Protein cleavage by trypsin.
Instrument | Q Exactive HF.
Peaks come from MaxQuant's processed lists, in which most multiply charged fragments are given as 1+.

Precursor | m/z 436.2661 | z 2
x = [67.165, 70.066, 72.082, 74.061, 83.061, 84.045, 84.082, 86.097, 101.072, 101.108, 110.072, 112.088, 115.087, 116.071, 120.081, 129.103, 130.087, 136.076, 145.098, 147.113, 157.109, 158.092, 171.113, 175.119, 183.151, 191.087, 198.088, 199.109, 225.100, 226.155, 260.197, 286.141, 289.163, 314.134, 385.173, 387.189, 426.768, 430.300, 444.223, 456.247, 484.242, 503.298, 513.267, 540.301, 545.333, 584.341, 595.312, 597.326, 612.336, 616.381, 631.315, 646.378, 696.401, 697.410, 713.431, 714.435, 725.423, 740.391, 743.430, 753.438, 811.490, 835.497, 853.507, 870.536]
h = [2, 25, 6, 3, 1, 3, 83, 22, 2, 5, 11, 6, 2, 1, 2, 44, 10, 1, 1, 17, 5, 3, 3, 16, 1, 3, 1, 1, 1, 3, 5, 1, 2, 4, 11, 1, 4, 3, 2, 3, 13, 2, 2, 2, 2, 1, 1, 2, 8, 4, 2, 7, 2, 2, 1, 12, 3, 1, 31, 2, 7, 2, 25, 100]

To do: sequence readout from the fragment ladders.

A precursor at m/z 436.2661 with charge 2+ means a neutral mass of 870.518 Da.

Stepping through the y ions from the C-terminus, beginning from water plus a proton (19.018):
y1 147.113: +128.095 = K
y2 260.197: +113.084 = L/I
y4 430.300: +170.103 = a gap that may be A + V, or G + L/I (this step gives no order)
y5 545.333: +115.033 = D
y6 646.378: +101.045 = T
y7 743.430: +97.052 = P
Step from the last y ion to MH+: 128.09 = K

Take a proton (1.007) as the start and read the b series from the N-terminus:
b2 226.155: +225.148 = a gap that may be K + P (this step gives no order)
b? 513.267: +287.112 = a gap that may be T + W (this step gives no order)
b? 612.336: +99.069 = V
b? 725.423: +113.087 = L/I
Going from the last b ion to the whole peptide (MH+ minus water): 128.09 = K

The complement of y 430.300 lies 71.03 from b 513.267: A

Matched to KPTDAVIK, 870.517 Da calc. The masses do not tell L from I, so that choice is not read from the ladders.

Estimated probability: 0.99
Peak annotations: 147.11 = y1, 260.20 = y2, 430.30 = y4, 545.33 = y5, 646.38 = y6, 743.43 = y7, 226.16 = b2, 513.27 = b5, 612.34 = b6, 725.42 = b7, 129.10 = y1-H2O, 130.09 = y1-NH3, 595.31 = b6-NH3, 101.11 = a1, 584.34 = a6, 286.14 = internal DAV, 314.13 = internal PTD, 385.17 = internal PTDA, 387.19 = internal TDAV, 484.24 = internal PTDAV, 597.33 = internal PTDAVI, 70.07 = imm. P, 72.08 = imm. V, 74.06 = imm. T, 84.08 = imm. K-NH3, 86.10 = imm. L/I